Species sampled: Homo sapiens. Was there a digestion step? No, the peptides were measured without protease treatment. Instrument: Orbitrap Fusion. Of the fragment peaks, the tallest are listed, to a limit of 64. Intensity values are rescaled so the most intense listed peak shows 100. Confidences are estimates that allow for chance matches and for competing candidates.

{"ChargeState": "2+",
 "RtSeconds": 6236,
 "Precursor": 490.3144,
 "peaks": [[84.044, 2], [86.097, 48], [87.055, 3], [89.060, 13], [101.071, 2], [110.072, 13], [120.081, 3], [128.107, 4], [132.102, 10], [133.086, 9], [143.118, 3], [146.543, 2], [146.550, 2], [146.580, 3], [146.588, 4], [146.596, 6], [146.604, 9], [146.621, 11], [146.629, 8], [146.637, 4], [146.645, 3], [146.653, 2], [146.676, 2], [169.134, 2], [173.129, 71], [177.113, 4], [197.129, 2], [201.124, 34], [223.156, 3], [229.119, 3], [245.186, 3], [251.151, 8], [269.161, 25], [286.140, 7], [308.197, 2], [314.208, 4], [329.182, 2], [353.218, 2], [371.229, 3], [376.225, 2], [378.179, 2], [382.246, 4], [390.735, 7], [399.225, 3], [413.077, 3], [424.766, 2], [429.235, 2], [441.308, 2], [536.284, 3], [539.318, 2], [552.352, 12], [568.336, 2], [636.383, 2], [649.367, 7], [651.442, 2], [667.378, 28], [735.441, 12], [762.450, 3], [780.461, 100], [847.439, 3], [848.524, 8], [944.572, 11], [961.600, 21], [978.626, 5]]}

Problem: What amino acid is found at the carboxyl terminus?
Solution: It is leucine or isoleucine (L/I).

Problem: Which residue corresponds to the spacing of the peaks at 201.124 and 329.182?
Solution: Observed difference: 128.058. Matching residue: glutamine (Q). Residue mass: 128.059.

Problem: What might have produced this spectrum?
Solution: SLQPLPVIL (prob. 99%)

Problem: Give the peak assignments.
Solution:
m/z 173.129: a2
m/z 86.097: imm(L/I)
m/z 201.124: b2
m/z 735.441: b7
m/z 132.102: y1
m/z 848.524: b8
m/z 245.186: y2
m/z 539.318: b5
m/z 101.071: imm(Q)
m/z 84.044: imm(Q-NH3)
m/z 441.308: y4
m/z 651.442: y6
m/z 329.182: b3
m/z 308.197: int(PLP)
Looks chimeric with: SILDGLIHL [z=2] - y2 269.161, b3 314.208, y3 382.246, b4 429.235, y5 552.352, y6 667.378, y7 780.461